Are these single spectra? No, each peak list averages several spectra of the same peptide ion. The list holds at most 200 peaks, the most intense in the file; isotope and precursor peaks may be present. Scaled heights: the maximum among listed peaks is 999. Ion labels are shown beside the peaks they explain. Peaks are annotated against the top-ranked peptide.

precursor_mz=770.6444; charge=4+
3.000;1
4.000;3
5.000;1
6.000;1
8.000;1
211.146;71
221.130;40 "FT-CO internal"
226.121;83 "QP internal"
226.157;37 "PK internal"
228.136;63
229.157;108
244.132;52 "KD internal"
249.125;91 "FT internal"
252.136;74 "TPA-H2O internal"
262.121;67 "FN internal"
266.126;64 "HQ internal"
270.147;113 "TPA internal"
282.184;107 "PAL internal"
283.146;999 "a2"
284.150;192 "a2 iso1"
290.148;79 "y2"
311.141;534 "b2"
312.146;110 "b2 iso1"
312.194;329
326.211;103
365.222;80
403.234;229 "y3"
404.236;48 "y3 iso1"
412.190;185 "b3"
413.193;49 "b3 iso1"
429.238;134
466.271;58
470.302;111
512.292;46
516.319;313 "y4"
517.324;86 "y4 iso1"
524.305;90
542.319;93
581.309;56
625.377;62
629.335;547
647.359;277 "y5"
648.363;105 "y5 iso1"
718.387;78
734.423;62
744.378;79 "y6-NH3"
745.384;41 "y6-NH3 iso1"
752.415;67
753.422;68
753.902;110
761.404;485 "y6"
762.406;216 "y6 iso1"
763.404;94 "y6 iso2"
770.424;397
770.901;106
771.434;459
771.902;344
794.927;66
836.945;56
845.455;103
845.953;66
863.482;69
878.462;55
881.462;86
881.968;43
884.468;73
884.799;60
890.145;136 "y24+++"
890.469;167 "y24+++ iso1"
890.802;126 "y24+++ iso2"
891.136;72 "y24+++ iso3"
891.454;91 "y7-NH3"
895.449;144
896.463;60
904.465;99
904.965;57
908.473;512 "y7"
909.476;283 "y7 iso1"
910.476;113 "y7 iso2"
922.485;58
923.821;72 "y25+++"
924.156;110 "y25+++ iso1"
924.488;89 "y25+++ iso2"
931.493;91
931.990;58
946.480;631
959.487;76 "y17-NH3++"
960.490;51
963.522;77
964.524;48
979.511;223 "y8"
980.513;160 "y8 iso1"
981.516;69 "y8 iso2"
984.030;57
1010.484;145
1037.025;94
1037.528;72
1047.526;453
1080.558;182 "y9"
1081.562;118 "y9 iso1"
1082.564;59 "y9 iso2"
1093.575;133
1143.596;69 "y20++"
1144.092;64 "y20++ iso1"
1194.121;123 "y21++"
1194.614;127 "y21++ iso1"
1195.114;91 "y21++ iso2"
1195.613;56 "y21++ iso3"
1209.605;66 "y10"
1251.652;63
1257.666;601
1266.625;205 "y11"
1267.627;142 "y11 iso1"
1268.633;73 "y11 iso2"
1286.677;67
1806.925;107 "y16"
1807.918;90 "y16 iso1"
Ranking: {"YFTPALTTIHQPKDSLGETAFNMLLDR": "secure, 99%"}
PTMs: none; Molecular formula: C139H215N35O42S; Theoretical neutral mass: 3078.5485 Da; Stretches of unproven order: Y1-F2, P4-L6, T8-Q11, P12-L16, D26-R27

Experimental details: The material is from Escherichia coli. The technique used to fragment the peptides was HCD.